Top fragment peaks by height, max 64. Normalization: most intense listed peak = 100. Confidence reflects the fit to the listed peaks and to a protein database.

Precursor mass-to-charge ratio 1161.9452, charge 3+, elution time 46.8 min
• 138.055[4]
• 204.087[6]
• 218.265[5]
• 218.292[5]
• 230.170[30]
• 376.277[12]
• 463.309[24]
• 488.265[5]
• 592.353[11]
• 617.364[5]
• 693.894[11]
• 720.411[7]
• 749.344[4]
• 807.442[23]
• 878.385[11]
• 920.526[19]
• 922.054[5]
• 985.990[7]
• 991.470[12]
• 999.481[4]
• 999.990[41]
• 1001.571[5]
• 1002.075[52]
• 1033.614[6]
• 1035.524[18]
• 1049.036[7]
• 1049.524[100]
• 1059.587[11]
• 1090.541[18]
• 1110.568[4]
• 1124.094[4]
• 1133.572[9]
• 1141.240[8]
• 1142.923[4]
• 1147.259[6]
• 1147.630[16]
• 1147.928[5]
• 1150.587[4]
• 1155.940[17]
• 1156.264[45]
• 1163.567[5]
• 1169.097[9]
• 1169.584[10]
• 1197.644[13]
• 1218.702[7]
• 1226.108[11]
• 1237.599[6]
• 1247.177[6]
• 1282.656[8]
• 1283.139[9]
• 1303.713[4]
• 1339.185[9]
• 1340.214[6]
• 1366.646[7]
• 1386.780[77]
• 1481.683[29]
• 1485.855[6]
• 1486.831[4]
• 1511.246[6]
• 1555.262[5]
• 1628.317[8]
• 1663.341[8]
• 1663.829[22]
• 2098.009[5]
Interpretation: (tmt)-GSNTC(cam)ELVFEDC(cam)K(tmt)VPAANILSQESK(tmt)
Reliability: 99%
Mods: a TMT 6/10/11-plex tag on the N-terminus, carbamidomethylation on C5, carbamidomethylation on C12, a TMT 6/10/11-plex tag on K13 and a TMT 6/10/11-plex tag on K25; Bond coverage: 20 of 24; Species: Rattus norvegicus
Identified fragments: 1049.524 is b14^2+ | 1386.780 is y11 | 1002.075 is y14^2+ | 1156.264 is parent-NH3^3+ | 999.990 is b13^2+ | 230.170 is whole tag | 1481.683 is b11 | 463.309 is y2 | 807.442 is y5 | 920.526 is y6 | 1090.541 is b8 | 1155.940 is parent-H2O^3+ | 1197.644 is y17^2+ | 991.470 is b7 | 376.277 is y1 | 1059.587 is y15^2+ | 693.894 is y11^2+ | 592.353 is y3 | 1226.108 is b18^2+ | 878.385 is b6 | 1133.572 is b16^2+ | 1339.185 is b20^2+ | 1169.097 is b17^2+ | 1282.656 is b19^2+ | 720.411 is y4 | 1366.646 is b10 | 1218.702 is y9 | 1033.614 is y7 | 1237.599 is b9 | 1485.855 is y12 | 1511.246 is b23^2+ | 1247.177 is y18^2+ | 488.265 is b3 | 2098.009 is b14 | 922.054 is y13^2+ | 617.364 is int C(cam)K(tmt)V | 1124.094 is y16^2+ | 1303.713 is y19^2+ | 749.344 is b5

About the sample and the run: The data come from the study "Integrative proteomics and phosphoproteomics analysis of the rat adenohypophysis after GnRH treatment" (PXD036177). Material from Rattus norvegicus was analysed. Experimental condition: material: adenohypophysis; multiplexed conditions: negative control and GnRH (gonadorelin) treated. Proteolytic enzyme: trypsin. Instrument = Q Exactive HF; fragmentation = HCD.